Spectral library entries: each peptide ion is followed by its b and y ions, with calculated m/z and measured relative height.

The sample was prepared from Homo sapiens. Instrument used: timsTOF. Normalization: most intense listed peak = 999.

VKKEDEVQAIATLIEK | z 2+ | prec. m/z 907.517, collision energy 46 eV
  389.239:940 [y3]
  485.308:911 [b4]
  600.335:450 [b5]
  603.371:852 [y5]
  674.408:999 [y6]
  729.378:450 [b6]
  787.492:568 [y7]
  828.446:441 [b7]
  858.529:696 [y8]
  986.588:793 [y9]
  1027.542:685 [b9]
  1085.656:735 [y10]
  1140.626:392 [b10]
  1211.663:774 [b11]
  1538.879:98 [b14]

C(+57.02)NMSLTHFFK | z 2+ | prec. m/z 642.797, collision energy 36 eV
  275.081:481 [b2]
  294.181:993 [y2]
  406.121:524 [b3]
  441.250:556 [y3]
  578.309:537 [y4]
  679.356:999 [y5]
  707.285:281 [b6]
  792.440:287 [y6]
  844.344:400 [b7]
  879.472:443 [y7]
  991.412:624 [b8]
  1010.513:356 [y8]
  1124.556:275 [y9]

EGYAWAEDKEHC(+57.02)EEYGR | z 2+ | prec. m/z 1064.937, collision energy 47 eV
  607.251:999 [b5]
  678.288:840 [b6]
  813.320:726 [y6]
  950.378:659 [y7]
  1179.495:818 [b10]
  1522.623:511 [y12]

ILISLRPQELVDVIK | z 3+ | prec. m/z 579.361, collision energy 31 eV
  474.292:296 [y4]
  520.803:511 [y9²⁺]
  525.819:318 [b9²⁺]
  696.477:302 [b6]
  698.912:489 [y12²⁺]
  755.454:999 [y13²⁺]
  811.996:653 [y14²⁺]
  815.487:49 [y7]
  1040.599:198 [y9]

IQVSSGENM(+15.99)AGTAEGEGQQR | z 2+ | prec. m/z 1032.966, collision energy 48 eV
  515.282:438 [b5]
  874.401:376 [y8]
  975.449:361 [y9]
  1032.470:999 [y10]
  1033.462:390 [b10]
  1250.543:404 [y12]

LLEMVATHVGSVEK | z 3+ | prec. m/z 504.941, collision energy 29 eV
  378.206:999 [y7²⁺]
  462.256:309 [y4]
  513.783:360 [y10²⁺]
  519.277:587 [y5]
  579.303:252 [y11²⁺]
  618.346:515 [y6]
  619.334:319 [b12²⁺]
  643.824:371 [y12²⁺]
  700.366:515 [y13²⁺]
  755.405:335 [y7]
  856.452:360 [y8]
  927.489:196 [y9]
  1026.558:98 [y10]

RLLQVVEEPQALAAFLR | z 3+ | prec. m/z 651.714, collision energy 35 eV
  270.192:533 [b2]
  383.277:291 [b3]
  435.271:591 [y3]
  493.793:649 [y9²⁺]
  506.309:383 [y4]
  511.335:882 [b4]
  577.346:624 [y5]
  610.404:466 [b5]
  632.356:682 [b11²⁺]
  690.430:208 [y6]
  709.472:458 [b6]
  761.467:891 [y7]
  833.470:591 [b15²⁺]
  838.515:491 [b7]
  842.475:383 [y15²⁺]
  889.525:233 [y8]
  967.557:999 [b8]
  986.578:483 [y9]
  1115.621:250 [y10]

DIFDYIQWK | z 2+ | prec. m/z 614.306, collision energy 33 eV
  333.192:999 [y2]
  461.251:986 [y3]
  491.214:586 [b4]
  574.335:826 [y4]
  654.277:986 [b5]
  737.398:413 [y5]
  852.425:879 [y6]
  895.420:613 [b7]
  999.493:480 [y7]